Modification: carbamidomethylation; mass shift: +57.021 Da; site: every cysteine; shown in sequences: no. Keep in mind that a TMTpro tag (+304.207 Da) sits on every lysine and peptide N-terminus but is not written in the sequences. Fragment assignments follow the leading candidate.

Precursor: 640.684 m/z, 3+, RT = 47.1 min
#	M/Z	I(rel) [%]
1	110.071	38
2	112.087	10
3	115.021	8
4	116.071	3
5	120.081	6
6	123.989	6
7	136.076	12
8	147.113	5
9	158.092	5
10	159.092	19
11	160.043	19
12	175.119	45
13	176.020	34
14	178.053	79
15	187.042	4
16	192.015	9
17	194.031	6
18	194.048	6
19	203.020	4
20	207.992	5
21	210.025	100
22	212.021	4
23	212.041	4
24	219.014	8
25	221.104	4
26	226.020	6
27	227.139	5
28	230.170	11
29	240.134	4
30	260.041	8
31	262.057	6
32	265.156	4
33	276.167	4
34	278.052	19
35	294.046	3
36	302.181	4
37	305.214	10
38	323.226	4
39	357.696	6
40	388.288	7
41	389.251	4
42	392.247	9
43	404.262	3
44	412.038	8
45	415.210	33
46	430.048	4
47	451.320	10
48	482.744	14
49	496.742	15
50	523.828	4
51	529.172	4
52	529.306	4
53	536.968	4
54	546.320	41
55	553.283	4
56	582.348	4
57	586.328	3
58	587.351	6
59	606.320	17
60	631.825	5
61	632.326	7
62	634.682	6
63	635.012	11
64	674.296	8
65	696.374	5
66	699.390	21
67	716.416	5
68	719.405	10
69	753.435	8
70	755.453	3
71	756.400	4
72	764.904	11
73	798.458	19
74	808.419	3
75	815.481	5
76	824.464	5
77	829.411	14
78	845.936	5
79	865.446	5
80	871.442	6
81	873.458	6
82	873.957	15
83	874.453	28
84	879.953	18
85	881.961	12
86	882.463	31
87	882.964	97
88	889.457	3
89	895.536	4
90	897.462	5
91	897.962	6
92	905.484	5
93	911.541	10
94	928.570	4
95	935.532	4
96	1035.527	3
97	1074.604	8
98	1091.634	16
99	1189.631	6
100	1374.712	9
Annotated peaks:
m/z 175.119: y1
m/z 276.167: y2
m/z 389.251: y3
m/z 716.416: y6
m/z 815.481: y7
m/z 928.570: y8
m/z 1091.634: y9
m/z 546.320: y9^2
m/z 696.374: y12^2
m/z 764.904: y13^2
m/z 392.247: b1
m/z 529.306: b2
m/z 265.156: b2^2
m/z 586.328: b3
m/z 357.696: b4^2
m/z 829.411: b5
m/z 415.210: b5^2
m/z 496.742: b6^2
m/z 553.283: b7^2
m/z 158.092: y1-17
m/z 699.390: y6-17
m/z 798.458: y7-17
m/z 911.541: y8-17
m/z 1074.604: y9-17
m/z 1189.631: y10-17
m/z 1374.712: y12-17
m/z 634.682: precursor-18^3
m/z 635.012: precursor-17^3
m/z 110.071: imm H
m/z 112.087: imm R-17
m/z 136.076: imm Y
m/z 305.214: intact tag
Potential peptides:
1) SHGQDYLVGNRLTR | firm, 99%
Modified residues: only the fixed ones | Intensity explained: 33% | Residues the ladder does not order: G9-R11

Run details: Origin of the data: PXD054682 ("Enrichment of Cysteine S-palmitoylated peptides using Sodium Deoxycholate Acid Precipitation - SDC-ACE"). Organisms in this study: Acyrthosiphon pisum and Mus musculus. Sample details: material: tissue membrane protein fraction (pooled TMT mix of six tissues); tmt channels: kidney, heart, brain, liver, brown adipose tissue, white adipose tissue (2 replicates each), tissue mixture; extract: SDC-ACE enriched de-palmitoylated peptides; method: TMTpro labelling, high pH RP fractionation, Orbitrap Exploris 480, HCD; fraction: high pH fraction 04. The peptides come from proteins digested with trypsin. Fragmentation: HCD.